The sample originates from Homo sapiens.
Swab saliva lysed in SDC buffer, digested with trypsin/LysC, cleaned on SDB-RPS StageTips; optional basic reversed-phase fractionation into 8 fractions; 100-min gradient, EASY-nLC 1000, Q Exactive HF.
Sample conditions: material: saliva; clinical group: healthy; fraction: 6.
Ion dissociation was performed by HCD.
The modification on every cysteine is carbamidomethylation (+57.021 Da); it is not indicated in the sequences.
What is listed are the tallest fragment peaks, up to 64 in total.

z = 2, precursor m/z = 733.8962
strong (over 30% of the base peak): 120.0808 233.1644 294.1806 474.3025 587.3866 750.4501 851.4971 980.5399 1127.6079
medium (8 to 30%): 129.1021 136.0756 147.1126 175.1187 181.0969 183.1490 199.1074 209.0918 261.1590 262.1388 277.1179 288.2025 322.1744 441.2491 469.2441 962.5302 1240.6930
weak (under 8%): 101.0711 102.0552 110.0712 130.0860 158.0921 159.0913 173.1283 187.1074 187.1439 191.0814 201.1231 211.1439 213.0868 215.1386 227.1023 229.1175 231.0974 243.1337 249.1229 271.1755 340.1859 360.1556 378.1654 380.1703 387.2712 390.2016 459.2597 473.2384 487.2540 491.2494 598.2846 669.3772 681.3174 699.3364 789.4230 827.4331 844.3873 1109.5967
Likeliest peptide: EPLFETYLSVLR
Reliability: 0.99
Other possibilities: n/a
Mods: none | Molecular formula: C69H107N15O20 | Monoisotopic mass: 1465.7817 Da | Error: -2.6 ppm | Matched intensity: 82% | Protein: Keratin, type II cytoskeletal 4 (KRT4, P19013) | Species: Homo sapiens | Precursor neutral mass: 1465.778 Da | Order not fixed by the main ion series: none
Fragment assignments: 175.1187 y1, 288.2025 y2, 387.2712 y3, 474.3025 y4, 587.3866 y5, 750.4501 y6, 851.4971 y7, 980.5399 y8, 1127.6079 y9, 1240.6930 y10, 669.3772 y11 2+, 227.1023 b2, 340.1859 b3, 487.2540 b4, 158.0921 y1-NH3, 271.1755 y2-NH3, 962.5302 y8-H2O, 1109.5967 y9-H2O, 209.0918 b2-H2O, 322.1744 b3-H2O, 469.2441 b4-H2O, 598.2846 b5-H2O, 699.3364 b6-H2O, 102.0552 a1, 199.1074 a2, 459.2597 a4, 173.1283 int LS-CO, 183.1490 int PL-CO, 187.1074 int SV, 201.1231 int LS, 211.1439 int PL, 213.0868 int ET-H2O, 231.0974 int ET, 233.1644 int LF-CO, 249.1229 int FE-CO, 261.1590 int LF, 277.1179 int FE, 360.1556 int FET-H2O, 378.1654 int FET, 390.2016 int LFE, 491.2494 int LFET, 120.0808 Imm-F, 136.0756 Imm-Y